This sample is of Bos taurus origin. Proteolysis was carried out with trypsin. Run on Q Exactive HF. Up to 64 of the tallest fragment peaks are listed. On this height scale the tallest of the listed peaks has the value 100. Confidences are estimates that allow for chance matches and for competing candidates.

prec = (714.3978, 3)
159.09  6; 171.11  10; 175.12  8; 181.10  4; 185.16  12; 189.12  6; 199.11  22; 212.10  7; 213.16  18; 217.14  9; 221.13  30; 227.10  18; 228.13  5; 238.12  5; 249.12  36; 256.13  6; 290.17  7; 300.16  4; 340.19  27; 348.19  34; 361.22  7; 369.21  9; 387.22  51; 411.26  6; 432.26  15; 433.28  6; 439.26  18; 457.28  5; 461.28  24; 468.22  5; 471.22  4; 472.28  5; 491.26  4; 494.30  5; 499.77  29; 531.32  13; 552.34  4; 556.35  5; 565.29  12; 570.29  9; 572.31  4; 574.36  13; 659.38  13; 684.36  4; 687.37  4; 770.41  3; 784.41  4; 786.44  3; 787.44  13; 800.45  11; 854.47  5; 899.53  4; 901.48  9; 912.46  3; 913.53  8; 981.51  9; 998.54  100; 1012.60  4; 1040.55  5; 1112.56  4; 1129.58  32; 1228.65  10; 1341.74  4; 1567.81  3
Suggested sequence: TFVIIPELVMPNQQVASVR
ID confidence: almost certain, 99%
Modifications: none
Bonds covered: 15 of 18
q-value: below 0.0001
Protein match: Cadherin related family member 2 (CDHR2, A0ABI0NJ88)
Location: 1014-1032
Protein's organism: Bos taurus
Observed mass: 2140.172 Da
Stretches of unproven order: T1-F2, P6-E7, S17-V18
Interpreted peaks:
175.12,y1
361.22,y3
432.26,y4
531.32,y5
659.38,y6
787.44,y7
901.48,y8
998.54,y9
499.77,y9++
1129.58,y10
565.29,y10++
1228.65,y11
1341.74,y12
1567.81,y14
784.41,y14++
249.12,b2
348.19,b3
461.28,b4
574.36,b5
800.45,b7
913.53,b8
1012.60,b9
770.41,y7-NH3
981.51,y9-NH3
491.26,y9-NH3++
1112.56,y10-NH3
556.35,b5-H2O
221.13,a2
433.28,a4
171.11,internal VA
185.16,internal VI-CO
199.11,internal PE-CO
212.10,internal PN
213.16,internal VI
227.10,internal PE
228.13,internal QV
439.26,internal PELV
468.22,internal PNQQ
570.29,internal PELVM